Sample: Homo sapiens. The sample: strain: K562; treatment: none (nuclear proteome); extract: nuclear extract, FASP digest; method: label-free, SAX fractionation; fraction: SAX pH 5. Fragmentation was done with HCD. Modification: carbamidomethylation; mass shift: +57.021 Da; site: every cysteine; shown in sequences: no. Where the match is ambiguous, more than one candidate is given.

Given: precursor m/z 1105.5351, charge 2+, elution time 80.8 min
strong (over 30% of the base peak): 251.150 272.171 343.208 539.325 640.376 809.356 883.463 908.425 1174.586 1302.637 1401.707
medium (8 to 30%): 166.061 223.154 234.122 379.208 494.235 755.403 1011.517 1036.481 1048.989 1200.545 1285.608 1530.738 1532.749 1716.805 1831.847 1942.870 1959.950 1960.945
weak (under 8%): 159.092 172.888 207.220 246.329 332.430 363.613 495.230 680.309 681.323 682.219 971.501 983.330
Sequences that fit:
  LHQDWEVQYQQDTPVAPR - firm
Formula: C98H144N28O31 | Theoretical neutral mass: 2209.0552 Da | Taxon: Homo sapiens | Observed mass: 2209.056 Da | Residues the ladder does not order: P14-V15, P17-R18
Fragment assignments:
y2 272.171
y3 343.208
y5 539.325
y6 640.376
y7 755.403
y8 883.463
y9 1011.517
y10 1174.586
y11 1302.637
y12 1401.707
y13 1530.738
y15 1831.847
y17^2 1048.989
b2 251.150
b3 379.208
b4 494.235
b5 680.309
b6 809.356
b7 908.425
b8 1036.481
y11-NH3 1285.608
y16-NH3 1942.870
a2 223.154
imm(W) 159.092